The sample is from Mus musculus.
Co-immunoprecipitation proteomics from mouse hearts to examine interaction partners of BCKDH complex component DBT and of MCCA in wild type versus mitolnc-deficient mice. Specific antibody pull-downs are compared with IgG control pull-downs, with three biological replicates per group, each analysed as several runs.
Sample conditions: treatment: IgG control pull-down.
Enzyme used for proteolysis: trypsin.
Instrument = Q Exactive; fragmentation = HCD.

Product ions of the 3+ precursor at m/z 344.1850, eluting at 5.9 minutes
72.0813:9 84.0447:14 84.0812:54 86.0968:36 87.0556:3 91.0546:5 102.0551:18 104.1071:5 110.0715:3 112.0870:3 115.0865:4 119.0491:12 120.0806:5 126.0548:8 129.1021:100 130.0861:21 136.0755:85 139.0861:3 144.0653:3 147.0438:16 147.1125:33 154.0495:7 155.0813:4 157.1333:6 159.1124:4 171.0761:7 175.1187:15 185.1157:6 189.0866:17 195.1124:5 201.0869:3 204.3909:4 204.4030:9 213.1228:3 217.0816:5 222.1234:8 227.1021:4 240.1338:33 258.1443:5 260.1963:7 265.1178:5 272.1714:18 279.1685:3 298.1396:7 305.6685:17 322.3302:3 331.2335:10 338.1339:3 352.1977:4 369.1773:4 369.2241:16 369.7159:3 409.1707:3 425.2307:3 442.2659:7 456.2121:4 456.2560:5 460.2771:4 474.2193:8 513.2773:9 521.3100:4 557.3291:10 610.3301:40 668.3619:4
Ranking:
#1 SEKEPEAIK	very strong
Modified residues: none | Chemical formula: C44H75N11O17 | Monoisotopic mass: 1029.5342 Da | Precursor error: -1.0 ppm | Share of listed intensity explained: 46% | Species: Mus musculus | Neutral mass: 1029.533 Da
What each peak is:
72.0813 9 ?
84.0447 14 immonium E-H2O
84.0812 54 immonium K-NH3
86.0968 36 immonium L/I
87.0556 3 ?
91.0546 5 ?
102.0551 18 immonium E
104.1071 5 ?
110.0715 3 ?
112.0870 3 ?
115.0865 4 ?
119.0491 12 ?
120.0806 5 ?
126.0548 8 ?
129.1021 100 y(1)-H2O
130.0861 21 y(1)-NH3
136.0755 85 ?
139.0861 3 ?
144.0653 3 ?
147.0438 16 ?
147.1125 33 y(1)
154.0495 7 ?
155.0813 4 ?
157.1333 6 ?
159.1124 4 ?
171.0761 7 ?
175.1187 15 ?
185.1157 6 ?
189.0866 17 a(2)
195.1124 5 ?
201.0869 3 ?
204.3909 4 ?
204.4030 9 ?
213.1228 3 ?
217.0816 5 b(2)
222.1234 8 ?
227.1021 4 ?
240.1338 33 ?
258.1443 5 ?
260.1963 7 y(2)
265.1178 5 ?
272.1714 18 ?
279.1685 3 y(5)++
298.1396 7 internal PEA
305.6685 17 ?
322.3302 3 ?
331.2335 10 y(3)
338.1339 3 ?
352.1977 4 ?
369.1773 4 ?
369.2241 16 ?
369.7159 3 ?
409.1707 3 ?
425.2307 3 ?
442.2659 7 y(4)-H2O
456.2121 4 b(4)-H2O
456.2560 5 ?
460.2771 4 y(4)
474.2193 8 b(4)
513.2773 9 ?
521.3100 4 ?
557.3291 10 y(5)
610.3301 40 ?
668.3619 4 y(6)-H2O